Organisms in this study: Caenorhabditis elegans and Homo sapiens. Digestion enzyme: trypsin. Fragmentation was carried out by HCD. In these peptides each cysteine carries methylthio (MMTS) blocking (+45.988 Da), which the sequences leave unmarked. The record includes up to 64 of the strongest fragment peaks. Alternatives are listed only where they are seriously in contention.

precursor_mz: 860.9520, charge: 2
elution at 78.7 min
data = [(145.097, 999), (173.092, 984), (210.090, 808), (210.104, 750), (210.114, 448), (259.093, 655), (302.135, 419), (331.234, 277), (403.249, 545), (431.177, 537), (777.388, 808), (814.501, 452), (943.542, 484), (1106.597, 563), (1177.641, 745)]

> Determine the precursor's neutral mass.
First m/z − 1.00728, then × 2: 1719.889 Da.

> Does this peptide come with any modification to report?
No reportable modification.

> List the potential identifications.
TAEELAYEAELAVLAK
Reliability: near certain

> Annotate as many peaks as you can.
m/z 145.097: a2
m/z 173.092: b2
m/z 1177.641: y11
m/z 259.093: EE internal
m/z 1106.597: y10
m/z 431.177: b4
m/z 943.542: y9
m/z 814.501: y8
m/z 302.135: b3
m/z 331.234: y3